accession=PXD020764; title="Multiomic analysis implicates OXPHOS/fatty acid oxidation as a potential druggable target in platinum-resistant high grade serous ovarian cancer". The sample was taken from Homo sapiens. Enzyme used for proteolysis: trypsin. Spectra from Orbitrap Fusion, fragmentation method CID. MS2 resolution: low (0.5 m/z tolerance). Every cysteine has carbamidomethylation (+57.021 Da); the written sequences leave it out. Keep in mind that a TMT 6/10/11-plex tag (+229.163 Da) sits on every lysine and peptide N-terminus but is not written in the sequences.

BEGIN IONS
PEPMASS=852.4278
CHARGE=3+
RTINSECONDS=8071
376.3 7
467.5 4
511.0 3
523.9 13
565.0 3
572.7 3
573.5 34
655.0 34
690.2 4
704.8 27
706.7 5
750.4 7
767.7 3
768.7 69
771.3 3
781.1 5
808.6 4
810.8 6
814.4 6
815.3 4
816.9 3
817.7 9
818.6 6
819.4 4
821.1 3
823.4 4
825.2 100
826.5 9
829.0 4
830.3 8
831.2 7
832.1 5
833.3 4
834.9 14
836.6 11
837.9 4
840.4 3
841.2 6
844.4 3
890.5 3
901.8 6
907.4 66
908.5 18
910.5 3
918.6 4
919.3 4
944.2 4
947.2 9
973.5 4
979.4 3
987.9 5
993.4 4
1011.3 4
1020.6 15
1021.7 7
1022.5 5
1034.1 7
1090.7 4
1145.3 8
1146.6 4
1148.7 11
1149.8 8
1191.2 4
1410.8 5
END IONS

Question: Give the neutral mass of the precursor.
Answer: The calculation (m/z − 1.00728) × 3 returns 2554.262 Da.

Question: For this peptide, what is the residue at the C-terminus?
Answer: Arginine [R].

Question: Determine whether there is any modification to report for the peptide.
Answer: No, nothing to report.

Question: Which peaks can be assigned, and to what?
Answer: y7 = 907.4, y8 = 1020.6, y9 = 1148.7, y11 = 1410.8, b6++ = 523.9, b7++ = 573.5, b8++ = 655.0, b9++ = 704.8, b10++ = 768.7, b11++ = 825.2, b13++ = 947.2, b17++ = 1191.2, y7 isotope = 908.5, y8 isotope = 1021.7, y9 isotope = 1149.8

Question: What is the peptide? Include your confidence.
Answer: HNYECLVYVQLPFMEDLR - 99%

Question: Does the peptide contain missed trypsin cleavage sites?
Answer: The peptide contains none.